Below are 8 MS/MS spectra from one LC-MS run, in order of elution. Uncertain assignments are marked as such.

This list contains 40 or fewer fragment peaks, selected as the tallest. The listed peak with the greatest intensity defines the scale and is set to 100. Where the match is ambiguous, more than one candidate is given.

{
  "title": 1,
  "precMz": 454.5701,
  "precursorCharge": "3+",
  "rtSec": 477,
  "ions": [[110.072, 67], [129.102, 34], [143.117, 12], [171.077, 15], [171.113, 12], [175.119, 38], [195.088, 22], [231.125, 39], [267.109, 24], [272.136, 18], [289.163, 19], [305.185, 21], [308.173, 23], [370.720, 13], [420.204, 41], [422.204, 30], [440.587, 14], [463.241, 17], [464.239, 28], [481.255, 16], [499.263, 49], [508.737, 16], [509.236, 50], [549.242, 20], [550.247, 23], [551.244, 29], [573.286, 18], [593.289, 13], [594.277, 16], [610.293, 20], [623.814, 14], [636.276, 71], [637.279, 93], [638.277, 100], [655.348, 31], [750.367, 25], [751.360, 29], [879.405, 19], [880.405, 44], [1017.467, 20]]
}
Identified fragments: 305.185 is y3 | 499.263 is y5 | 655.348 is y7 | 171.113 is b2 | 308.173 is b3 | 129.102 is y1-18 | 481.255 is y5-18 | 143.117 is a2 | 110.072 is immonium H
ID: VAHGINN[Deamidated]GVGHTGK [low, 50%] or VAHGIN[Deamidated]NGVGHTGK [very low, 15%]
The fragments leave the site open.

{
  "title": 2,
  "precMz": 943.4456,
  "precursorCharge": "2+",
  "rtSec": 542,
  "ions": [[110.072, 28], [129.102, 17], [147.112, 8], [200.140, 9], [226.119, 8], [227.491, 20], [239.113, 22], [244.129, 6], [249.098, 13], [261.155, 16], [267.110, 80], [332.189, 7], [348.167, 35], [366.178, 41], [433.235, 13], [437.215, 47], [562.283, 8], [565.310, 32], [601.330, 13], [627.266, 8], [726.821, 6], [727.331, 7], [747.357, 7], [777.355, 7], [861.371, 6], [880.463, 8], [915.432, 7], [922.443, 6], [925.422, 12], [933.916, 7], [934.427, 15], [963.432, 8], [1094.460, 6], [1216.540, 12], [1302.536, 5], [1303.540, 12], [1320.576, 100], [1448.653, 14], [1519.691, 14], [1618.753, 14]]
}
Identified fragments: 147.112 is y1 | 261.155 is y2 | 332.189 is y3 | 433.235 is y4 | 562.283 is y5 | 747.357 is y7 | 963.432 is y9 | 1094.460 is y10 | 1320.576 is y12 | 1448.653 is y13 | 1519.691 is y14 | 1618.753 is y15 | 267.110 is b2 | 366.178 is b3 | 437.215 is b4 | 565.310 is b5 | 922.443 is b8 | 726.821 is b13^2 | 777.355 is b14^2 | 129.102 is y1-18 | 244.129 is y2-17 | 1303.540 is y12-17 | 249.098 is b2-18 | 348.167 is b3-18 | 861.371 is b16-17^2 | 239.113 is a2 | 934.427 is precursor-17^2 | 200.140 is int AK | 110.072 is immonium H
ID: HEVAKPEMSENAETANK at M+1 [high, 99%]
Bond coverage: 12 of 16
Source protein: LIM domain and actin binding 1 (LIMA1, A0A3Q1MSV9)
Position in protein: 170-186

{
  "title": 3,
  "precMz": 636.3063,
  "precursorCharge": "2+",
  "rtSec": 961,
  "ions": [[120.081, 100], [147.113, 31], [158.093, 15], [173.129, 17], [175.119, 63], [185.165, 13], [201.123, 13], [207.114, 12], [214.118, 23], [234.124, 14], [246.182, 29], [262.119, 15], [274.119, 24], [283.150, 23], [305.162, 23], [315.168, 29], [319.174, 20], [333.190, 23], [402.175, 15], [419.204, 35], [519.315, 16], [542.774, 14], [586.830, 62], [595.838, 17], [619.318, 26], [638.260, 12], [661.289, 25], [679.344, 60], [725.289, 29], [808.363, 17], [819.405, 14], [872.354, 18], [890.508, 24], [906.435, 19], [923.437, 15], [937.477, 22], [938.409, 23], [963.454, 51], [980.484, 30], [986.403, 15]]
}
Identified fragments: 147.113 is y1 | 246.182 is y2 | 519.315 is y5 | 679.344 is y6 | 980.484 is y9 | 819.405 is y7-17 | 906.435 is y8-17 | 963.454 is y9-17 | 274.119 is b3-18 | 120.081 is immonium F
ID: GSFGSR[Deamidated]C[Carbamidomethyl]SSVVK [low, 40%]

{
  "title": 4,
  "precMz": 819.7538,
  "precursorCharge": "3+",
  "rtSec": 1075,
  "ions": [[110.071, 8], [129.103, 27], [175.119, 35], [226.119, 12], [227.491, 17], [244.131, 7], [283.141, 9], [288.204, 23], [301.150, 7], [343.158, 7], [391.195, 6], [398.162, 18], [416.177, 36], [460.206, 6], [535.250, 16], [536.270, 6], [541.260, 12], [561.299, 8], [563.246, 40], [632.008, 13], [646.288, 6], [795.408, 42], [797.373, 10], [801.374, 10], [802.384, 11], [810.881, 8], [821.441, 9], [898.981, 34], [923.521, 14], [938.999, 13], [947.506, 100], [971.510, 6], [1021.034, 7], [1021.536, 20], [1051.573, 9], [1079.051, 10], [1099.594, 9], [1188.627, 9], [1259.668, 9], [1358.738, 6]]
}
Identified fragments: 175.119 is y1 | 561.299 is y5 | 795.408 is y7 | 923.521 is y8 | 1051.573 is y9 | 1188.627 is y10 | 1259.668 is y11 | 1358.738 is y12 | 898.981 is y17^2 | 947.506 is y18^2 | 1021.034 is y19^2 | 301.150 is b3 | 416.177 is b4 | 563.246 is b5 | 938.999 is y18-17^2 | 283.141 is b3-18 | 398.162 is b4-18 | 541.260 is b11-17^2 | 535.250 is a5 | 244.131 is int DK | 391.195 is int KDF | 110.071 is immonium H | 1021.536 is y19^2 M+1
ID: GDKDFPPAAAQVAHQKPHASIDR at M+1 [high, 99%]
Bond coverage: 12 of 22
Source protein: Death-associated protein 1 (DAP, Q5EAE6)
Position in protein: 66-88

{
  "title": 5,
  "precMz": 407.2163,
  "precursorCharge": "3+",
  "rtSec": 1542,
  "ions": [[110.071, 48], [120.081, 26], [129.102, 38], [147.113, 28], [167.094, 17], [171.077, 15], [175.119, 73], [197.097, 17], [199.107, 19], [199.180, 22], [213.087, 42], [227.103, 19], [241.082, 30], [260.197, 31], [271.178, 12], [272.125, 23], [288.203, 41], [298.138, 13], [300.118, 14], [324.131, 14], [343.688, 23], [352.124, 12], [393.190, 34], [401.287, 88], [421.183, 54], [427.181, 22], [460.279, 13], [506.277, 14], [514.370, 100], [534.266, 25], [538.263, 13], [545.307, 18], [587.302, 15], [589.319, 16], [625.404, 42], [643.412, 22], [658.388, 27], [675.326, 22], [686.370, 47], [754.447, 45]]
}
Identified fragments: 147.113 is y1 | 260.197 is y2 | 460.279 is y4 | 589.319 is y5 | 686.370 is y6 | 343.688 is y6^2 | 227.103 is b2 | 421.183 is b4 | 534.266 is b5 | 129.102 is y1-18 | 199.107 is a2 | 393.190 is a4 | 298.138 is int PEA | 324.131 is int EGH | 427.181 is int PEAE | 110.071 is immonium H
ID: PEGHLPEAELK [high, 99%]
Bond coverage: 7 of 10
Source protein: AHNAK nucleoprotein 2 (AHNAK2, A0A3Q1MK97)

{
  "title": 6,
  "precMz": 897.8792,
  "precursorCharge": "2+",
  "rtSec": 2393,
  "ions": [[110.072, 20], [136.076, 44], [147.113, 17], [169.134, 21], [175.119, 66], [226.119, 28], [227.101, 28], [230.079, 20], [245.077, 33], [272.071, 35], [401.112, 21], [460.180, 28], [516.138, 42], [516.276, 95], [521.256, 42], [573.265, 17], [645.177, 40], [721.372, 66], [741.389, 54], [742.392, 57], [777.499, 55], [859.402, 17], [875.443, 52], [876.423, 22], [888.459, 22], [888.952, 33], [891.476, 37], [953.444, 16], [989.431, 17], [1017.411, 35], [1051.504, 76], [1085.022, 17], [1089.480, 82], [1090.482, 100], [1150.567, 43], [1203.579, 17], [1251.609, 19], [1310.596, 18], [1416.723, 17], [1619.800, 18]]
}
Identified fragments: 147.113 is y1 | 521.256 is y5 | 721.372 is y7 | 891.476 is y9 | 1051.504 is y10 | 1150.567 is y11 | 272.071 is b2 | 401.112 is b3 | 516.138 is b4 | 645.177 is b5
ID: C[Carbamidomethyl]Q[Ammonia-loss]EDEVC[Carbamidomethyl]GISIGTSEK [medium, 75%]

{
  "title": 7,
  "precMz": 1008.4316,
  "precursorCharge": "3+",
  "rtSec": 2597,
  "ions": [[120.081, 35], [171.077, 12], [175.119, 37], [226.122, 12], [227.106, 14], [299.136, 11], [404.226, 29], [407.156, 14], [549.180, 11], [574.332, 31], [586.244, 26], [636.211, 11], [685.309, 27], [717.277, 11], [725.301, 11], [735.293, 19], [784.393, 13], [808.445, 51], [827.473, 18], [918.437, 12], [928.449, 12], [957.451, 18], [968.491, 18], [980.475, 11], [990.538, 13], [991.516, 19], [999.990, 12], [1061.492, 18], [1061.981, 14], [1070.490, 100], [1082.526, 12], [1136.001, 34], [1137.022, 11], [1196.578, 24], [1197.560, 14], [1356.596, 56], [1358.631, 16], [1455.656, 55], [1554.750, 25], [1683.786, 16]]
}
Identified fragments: 175.119 is y1 | 404.226 is y4 | 574.332 is y6 | 808.445 is y8 | 968.491 is y9 | 1082.526 is y10 | 1196.578 is y11 | 1356.596 is y12 | 1455.656 is y13 | 1554.750 is y14 | 1683.786 is y15 | 957.451 is y17^2 | 1070.490 is y19^2 | 1136.001 is y20^2 | 407.156 is b4 | 1061.492 is y19-18^2 | 1061.981 is y19-17^2 | 549.180 is b5-18 | 636.211 is b6-18 | 227.106 is int PE | 685.309 is int PETEEV | 120.081 is immonium F
ID: N[Deamidated]GFSC[Carbamidomethyl]SVMPETEEVVC[Carbamidomethyl]NNC[Carbamidomethyl]PHGITGAR [fairly high, 95%]
Bond coverage: 15 of 26
Source protein: Laminin subunit gamma-2 (LAMC2, A0AAA9ST58)
Position in protein: 466-492

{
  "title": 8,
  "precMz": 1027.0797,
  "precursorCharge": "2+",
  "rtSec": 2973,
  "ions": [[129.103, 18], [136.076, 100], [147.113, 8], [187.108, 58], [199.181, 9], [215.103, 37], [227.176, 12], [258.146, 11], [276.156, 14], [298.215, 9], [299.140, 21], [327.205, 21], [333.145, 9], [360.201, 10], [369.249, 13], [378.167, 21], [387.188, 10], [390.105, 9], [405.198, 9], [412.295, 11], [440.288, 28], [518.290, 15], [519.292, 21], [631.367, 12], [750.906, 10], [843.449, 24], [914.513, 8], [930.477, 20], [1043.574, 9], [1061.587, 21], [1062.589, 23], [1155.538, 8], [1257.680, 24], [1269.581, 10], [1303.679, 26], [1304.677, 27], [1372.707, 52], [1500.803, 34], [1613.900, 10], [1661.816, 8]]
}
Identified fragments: 360.201 is y3 | 1257.680 is y11 | 1372.707 is y12 | 1500.803 is y13 | 750.906 is y13^2 | 1613.900 is y14 | 227.176 is b2 | 298.215 is b3 | 369.249 is b4 | 440.288 is b5 | 199.181 is a2 | 412.295 is a5 | 327.205 is int LAAA
ID: ILAAAIKN[Deamidated]SQVILEIDNAR [medium, 80%]

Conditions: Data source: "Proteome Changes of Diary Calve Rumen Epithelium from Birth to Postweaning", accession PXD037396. The material is from Bos taurus. Sample details: strain: Holstein; material: rumen epithelium. Protein digestion was performed with trypsin. Spectra were recorded on Q Exactive HF using HCD fragmentation.